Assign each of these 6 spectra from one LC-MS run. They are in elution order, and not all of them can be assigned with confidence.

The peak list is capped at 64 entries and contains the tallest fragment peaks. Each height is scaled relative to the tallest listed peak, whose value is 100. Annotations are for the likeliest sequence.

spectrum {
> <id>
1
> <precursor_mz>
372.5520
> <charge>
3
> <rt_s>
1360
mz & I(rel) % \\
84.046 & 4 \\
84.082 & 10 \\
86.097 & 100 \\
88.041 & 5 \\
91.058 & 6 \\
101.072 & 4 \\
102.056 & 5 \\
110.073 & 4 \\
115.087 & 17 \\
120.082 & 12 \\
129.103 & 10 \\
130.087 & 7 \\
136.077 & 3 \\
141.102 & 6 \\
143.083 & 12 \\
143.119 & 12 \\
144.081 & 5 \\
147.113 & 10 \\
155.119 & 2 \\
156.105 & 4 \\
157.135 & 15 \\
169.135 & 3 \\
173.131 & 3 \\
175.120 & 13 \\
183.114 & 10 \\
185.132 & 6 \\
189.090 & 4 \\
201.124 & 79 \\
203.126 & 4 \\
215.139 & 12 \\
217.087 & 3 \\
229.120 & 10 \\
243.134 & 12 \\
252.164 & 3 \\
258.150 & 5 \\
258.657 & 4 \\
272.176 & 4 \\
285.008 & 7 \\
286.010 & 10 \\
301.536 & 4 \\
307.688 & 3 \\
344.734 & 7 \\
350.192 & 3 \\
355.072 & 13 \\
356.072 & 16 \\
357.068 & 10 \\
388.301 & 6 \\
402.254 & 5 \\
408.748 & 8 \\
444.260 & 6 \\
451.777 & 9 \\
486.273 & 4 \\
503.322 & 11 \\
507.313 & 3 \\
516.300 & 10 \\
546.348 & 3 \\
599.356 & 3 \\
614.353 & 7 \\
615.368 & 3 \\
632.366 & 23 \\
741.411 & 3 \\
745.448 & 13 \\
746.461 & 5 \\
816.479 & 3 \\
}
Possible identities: unidentified

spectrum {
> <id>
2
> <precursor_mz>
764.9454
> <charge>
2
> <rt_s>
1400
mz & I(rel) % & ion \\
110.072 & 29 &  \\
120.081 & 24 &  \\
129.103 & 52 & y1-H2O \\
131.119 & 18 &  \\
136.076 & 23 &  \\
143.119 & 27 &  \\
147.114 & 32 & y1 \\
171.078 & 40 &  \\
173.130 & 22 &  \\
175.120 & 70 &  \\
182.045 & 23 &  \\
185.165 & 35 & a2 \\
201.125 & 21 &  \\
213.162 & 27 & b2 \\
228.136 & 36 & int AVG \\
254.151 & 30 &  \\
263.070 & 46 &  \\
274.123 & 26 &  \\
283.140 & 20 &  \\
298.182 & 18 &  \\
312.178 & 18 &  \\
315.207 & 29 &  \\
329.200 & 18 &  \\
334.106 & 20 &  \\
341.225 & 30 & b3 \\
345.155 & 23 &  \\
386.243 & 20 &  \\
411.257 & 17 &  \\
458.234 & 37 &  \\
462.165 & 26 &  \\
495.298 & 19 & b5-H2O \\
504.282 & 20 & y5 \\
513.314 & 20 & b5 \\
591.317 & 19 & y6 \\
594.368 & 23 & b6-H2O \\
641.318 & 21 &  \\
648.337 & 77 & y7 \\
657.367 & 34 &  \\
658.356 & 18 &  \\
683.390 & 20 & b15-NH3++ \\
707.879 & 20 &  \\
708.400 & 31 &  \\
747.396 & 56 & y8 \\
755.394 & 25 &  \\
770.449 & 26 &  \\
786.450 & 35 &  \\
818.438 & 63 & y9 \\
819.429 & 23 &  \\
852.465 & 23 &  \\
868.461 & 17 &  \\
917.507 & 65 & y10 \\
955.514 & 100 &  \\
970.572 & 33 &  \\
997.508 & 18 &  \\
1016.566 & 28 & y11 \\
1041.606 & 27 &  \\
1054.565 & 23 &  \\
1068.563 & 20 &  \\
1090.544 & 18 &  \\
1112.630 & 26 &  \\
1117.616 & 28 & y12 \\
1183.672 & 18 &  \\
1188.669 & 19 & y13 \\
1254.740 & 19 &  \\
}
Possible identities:
1) VLQATVVAVGSGSK[+27.9949]GK (85%)
2) none of these (15%)
Bonds covered: 11 of 15
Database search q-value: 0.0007
Taxon: Homo sapiens

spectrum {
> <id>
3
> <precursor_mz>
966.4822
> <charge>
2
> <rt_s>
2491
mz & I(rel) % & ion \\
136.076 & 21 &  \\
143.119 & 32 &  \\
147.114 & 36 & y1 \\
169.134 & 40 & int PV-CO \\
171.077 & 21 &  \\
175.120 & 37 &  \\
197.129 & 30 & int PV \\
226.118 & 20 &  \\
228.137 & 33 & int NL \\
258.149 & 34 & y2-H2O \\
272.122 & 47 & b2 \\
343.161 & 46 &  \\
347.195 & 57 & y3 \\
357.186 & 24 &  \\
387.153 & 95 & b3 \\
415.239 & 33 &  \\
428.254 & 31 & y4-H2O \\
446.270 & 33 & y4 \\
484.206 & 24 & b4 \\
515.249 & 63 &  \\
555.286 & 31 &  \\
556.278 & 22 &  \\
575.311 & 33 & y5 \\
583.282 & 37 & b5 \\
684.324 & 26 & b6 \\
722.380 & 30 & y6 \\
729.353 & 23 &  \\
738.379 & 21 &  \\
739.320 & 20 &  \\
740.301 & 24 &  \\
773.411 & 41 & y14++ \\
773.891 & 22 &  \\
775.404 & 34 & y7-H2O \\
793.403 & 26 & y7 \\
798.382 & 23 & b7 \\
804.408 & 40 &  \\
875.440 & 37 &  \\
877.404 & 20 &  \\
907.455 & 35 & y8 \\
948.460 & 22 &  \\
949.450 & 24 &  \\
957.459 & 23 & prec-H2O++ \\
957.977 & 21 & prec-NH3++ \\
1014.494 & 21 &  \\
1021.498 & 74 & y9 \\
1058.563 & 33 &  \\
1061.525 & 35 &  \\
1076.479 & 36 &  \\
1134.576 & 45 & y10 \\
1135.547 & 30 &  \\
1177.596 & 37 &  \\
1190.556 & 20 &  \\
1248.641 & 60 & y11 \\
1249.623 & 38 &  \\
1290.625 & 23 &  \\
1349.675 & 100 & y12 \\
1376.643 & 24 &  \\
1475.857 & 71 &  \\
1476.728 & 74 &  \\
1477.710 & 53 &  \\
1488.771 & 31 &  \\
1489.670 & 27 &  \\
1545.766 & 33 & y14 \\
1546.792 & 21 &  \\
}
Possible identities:
1) K[+27.9949]DDPVTNLNNAFEVAEK (80%)
2) [+27.9949]-KDDPVTNLNNAFEVAEK (10%)
Positional isomers that this scan does not fully resolve.
Taxon: Homo sapiens

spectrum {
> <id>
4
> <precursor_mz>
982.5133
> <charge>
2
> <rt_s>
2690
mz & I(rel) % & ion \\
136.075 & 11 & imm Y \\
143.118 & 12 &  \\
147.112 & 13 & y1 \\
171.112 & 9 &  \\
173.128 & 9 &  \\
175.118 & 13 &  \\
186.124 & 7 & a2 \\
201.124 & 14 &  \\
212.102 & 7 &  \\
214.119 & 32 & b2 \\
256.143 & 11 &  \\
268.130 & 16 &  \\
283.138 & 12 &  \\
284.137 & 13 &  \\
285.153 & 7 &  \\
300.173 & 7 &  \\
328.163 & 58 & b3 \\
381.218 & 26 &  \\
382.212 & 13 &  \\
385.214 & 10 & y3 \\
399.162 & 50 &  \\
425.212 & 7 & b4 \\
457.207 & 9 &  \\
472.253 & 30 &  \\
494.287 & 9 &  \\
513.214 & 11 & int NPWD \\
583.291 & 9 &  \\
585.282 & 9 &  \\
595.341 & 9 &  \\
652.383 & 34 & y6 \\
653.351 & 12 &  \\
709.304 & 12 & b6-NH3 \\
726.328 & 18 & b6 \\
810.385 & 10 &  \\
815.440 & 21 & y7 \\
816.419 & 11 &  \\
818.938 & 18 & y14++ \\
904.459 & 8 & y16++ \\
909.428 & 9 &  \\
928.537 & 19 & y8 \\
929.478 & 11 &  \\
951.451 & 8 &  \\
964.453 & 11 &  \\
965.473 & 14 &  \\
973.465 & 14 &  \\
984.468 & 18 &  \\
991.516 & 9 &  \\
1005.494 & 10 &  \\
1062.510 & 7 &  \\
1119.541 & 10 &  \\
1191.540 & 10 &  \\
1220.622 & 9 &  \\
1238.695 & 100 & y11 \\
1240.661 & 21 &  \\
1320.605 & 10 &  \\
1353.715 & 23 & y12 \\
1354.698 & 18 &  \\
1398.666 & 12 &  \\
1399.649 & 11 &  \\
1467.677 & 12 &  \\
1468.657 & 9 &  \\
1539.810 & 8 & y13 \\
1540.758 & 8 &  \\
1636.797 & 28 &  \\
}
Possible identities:
1) [+57.0215]-VGNPWDPNVLYGPLHTK (85%)
2) none of these (15%)
Bonds covered: 11 of 16
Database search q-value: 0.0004
Taxon: Homo sapiens

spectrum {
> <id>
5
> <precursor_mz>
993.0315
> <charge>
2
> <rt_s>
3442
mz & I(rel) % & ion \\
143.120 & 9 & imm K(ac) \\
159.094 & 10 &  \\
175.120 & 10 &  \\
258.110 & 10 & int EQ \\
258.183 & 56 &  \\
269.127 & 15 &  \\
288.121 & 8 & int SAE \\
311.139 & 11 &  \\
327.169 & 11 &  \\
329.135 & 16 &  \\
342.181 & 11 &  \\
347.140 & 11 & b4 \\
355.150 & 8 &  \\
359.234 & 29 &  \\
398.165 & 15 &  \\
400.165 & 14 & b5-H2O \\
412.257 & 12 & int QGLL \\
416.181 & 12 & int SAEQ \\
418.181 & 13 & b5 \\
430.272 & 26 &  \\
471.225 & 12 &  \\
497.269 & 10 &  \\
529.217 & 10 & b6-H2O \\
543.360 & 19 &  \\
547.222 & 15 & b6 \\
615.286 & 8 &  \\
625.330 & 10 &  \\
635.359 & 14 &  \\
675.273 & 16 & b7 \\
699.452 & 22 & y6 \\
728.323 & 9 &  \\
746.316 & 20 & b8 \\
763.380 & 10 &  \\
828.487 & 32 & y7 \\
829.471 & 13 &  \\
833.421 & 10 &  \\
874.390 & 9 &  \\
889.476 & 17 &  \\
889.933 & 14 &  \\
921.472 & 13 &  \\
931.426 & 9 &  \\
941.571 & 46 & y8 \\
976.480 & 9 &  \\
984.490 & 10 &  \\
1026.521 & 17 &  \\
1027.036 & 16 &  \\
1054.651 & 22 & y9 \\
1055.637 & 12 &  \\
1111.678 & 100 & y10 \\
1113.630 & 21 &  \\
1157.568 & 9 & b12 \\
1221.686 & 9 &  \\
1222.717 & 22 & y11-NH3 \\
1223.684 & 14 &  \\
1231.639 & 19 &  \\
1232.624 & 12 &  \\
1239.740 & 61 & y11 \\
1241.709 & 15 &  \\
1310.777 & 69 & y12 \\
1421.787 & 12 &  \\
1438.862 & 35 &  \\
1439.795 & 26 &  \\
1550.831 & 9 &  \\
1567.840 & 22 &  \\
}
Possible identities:
1) AGMSAEQAQGLLEK[+42.0106]IATPK (60%)
2) AGMSAEQAQGLLEKIATPK[+42.0106] (30%)
Positional isomers that this scan does not fully resolve.
Taxon: Homo sapiens

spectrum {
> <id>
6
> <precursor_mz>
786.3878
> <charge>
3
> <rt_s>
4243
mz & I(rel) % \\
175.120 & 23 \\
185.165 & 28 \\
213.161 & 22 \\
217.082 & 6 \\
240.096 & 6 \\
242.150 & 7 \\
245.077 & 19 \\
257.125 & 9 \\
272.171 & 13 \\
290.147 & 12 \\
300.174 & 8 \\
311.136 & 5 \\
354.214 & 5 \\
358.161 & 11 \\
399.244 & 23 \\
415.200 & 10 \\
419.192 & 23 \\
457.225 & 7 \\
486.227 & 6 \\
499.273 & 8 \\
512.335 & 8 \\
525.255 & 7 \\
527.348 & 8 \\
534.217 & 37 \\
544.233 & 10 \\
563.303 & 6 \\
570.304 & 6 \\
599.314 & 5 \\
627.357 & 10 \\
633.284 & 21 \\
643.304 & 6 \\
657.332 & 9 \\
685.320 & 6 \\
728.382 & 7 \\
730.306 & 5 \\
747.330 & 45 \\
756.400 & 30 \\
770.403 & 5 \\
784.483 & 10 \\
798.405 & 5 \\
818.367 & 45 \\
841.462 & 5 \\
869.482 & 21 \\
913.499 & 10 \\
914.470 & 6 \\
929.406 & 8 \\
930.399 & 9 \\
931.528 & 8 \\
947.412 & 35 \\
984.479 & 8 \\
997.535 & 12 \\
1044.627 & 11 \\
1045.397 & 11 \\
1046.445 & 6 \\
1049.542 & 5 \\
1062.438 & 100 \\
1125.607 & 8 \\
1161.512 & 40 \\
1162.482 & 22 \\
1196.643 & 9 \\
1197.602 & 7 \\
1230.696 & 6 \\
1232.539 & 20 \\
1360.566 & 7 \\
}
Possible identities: not identified

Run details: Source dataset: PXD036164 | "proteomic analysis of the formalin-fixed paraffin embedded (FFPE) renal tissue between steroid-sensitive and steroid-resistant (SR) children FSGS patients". The origin of the sample is Homo sapiens. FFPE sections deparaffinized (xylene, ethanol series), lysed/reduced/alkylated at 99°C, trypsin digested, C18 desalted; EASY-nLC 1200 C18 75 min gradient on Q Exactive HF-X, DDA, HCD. Sample details: material: kidney biopsy, formalin-fixed paraffin-embedded; clinical group: focal segmental glomerulosclerosis (children). The sample was digested using trypsin. Fragmentation type: HCD.